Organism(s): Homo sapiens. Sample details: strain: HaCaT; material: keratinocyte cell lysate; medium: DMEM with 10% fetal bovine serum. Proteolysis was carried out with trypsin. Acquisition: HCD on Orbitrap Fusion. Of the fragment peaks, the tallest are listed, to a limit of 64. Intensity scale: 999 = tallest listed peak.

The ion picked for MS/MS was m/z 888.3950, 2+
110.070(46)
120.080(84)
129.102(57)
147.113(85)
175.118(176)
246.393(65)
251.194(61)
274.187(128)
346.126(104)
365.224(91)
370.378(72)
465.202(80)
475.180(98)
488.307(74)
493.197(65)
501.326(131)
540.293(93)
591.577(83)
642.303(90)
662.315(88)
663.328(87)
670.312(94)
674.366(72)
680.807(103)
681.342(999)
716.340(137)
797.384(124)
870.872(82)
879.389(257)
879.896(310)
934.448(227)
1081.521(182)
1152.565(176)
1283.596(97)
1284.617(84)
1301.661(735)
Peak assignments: 175.118 -> y1; 274.187 -> y2; 540.293 -> y4; 797.384 -> y6; 934.448 -> y7; 1081.521 -> y8; 1152.565 -> y9; 1283.596 -> y10; 642.303 -> y10^2+; 346.126 -> b3; 493.197 -> b4; 475.180 -> b4-H2O; 465.202 -> a4; 879.389 -> parent-H2O^2+; 879.896 -> parent-NH3^2+; 110.070 -> H immonium; 120.080 -> F immonium
Candidates, best first:
#1 ETDFMAFHQEHEVR (secure)
PTMs: none; Formula: C77H110N22O25S; Theoretical neutral mass: 1774.7733 Da; Error: +1.2 ppm; Explained intensity: 42%; Bond coverage: 9 of 13; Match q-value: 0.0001; Species: Homo sapiens; Measured neutral mass: 1774.775 Da